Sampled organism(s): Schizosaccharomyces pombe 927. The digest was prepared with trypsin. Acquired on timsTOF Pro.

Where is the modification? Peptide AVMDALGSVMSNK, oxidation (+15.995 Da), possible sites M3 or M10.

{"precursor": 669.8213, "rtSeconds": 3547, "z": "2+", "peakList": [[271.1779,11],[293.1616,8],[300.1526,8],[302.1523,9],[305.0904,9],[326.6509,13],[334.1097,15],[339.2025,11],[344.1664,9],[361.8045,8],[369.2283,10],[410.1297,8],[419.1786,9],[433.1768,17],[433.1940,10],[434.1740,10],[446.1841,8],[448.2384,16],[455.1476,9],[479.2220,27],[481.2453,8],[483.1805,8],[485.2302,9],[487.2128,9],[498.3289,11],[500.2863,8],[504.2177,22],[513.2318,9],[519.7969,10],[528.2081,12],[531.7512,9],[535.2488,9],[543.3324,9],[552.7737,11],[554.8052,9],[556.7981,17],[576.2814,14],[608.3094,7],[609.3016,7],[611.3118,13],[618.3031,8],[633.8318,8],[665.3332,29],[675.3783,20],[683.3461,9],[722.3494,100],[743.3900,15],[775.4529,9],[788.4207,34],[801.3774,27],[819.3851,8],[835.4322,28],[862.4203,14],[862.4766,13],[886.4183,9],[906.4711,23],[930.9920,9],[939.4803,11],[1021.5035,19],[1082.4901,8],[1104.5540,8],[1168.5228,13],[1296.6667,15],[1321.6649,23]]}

y6 at 665.3332, y7 at 722.3494 and y8 at 835.4322: consistent with M3, not with M10. M3 carries the modification: AVM(ox)DALGSVMSNK.

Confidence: very high, 99%
Ion assignments: 300.1526: internal DAL, 433.1768: b4, 479.2220: y4, 504.2177: b5, 665.3332: y6, 722.3494: y7, 835.4322: y8, 906.4711: y9, 1021.5035: y10, 1168.5228: y11